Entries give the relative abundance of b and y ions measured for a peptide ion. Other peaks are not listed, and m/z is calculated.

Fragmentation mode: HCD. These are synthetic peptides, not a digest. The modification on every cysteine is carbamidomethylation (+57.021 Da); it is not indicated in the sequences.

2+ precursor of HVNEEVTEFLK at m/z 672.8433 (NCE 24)
    147.1128(17) "y1"
    237.1346(95) "b2"
    260.1969(13) "y2"
    351.1775(4) "b3"
    405.1931(1) "b7++"
    407.2653(14) "y3"
    469.7143(3) "b8++"
    480.2201(6) "b4"
    536.3079(4) "y4"
    543.2485(4) "b9++"
    599.7906(2) "b10++"
    604.3139(2) "y10++"
    609.2627(6) "b5"
    637.3555(10) "y5"
    708.3311(9) "b6"
    736.4240(6) "y6"
    809.3788(3) "b7"
    865.4666(7) "y7"
    938.4214(19) "b8"
    994.5092(9) "y8"
    1085.4899(20) "b9"
    1108.5521(100) "y9"
    1198.5739(12) "b10"
    1207.6205(23) "y10"

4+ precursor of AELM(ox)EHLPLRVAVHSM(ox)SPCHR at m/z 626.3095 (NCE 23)
    175.1190(25) "y1"
    201.0870(54) "b2"
    314.1711(16) "b3"
    445.6840(30) "y7++"
    554.9487(49) "y14+++"
    569.2613(29) "y4"
    592.6434(41) "y15+++"
    638.3297(54) "y16+++"
    645.3256(22) "b17+++"
    656.2933(22) "y5"
    681.3439(41) "y17+++"
    730.3557(57) "y18+++"
    731.0201(60) "b19+++"
    768.0504(100) "y19+++"
    811.0646(12) "y20+++"
    840.3920(21) "b7"

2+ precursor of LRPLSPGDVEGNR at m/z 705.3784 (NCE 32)
    175.1190(16) "y1"
    270.1924(37) "b2"
    346.1833(24) "y3"
    475.2259(5) "y4"
    567.3613(7) "b5"
    570.7858(18) "y11++"
    574.2944(55) "y5"
    648.8364(6) "y12++"
    836.4625(47) "b8"
    843.3955(21) "y8"
    930.4276(16) "y9"
    935.5309(5) "b9"
    1064.5735(20) "b10"
    1121.5950(4) "b11"
    1140.5643(100) "y11"
    1235.6378(11) "b12"

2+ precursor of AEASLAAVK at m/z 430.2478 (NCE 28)
    147.1128(20) "y1"
    201.0870(55) "b2"
    246.1812(8) "y2"
    272.1241(6) "b3"
    317.2183(13) "y3"
    359.1561(4) "b4"
    388.2554(10) "y4"
    501.3395(6) "y5"
    588.3715(27) "y6"
    659.4086(100) "y7"
    788.4512(8) "y8"

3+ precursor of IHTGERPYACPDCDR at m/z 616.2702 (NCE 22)
    175.1190(2) "y1"
    251.1503(27) "b2"
    331.6318(1) "y5++"
    352.1979(4) "b3"
    450.1765(3) "y3"
    593.2771(3) "b10++"
    662.2562(4) "y5"
    699.3170(2) "b12++"
    748.3063(17) "y12++"
    798.8301(100) "y13++"
    836.8458(3) "b14++"
    867.3596(2) "y14++"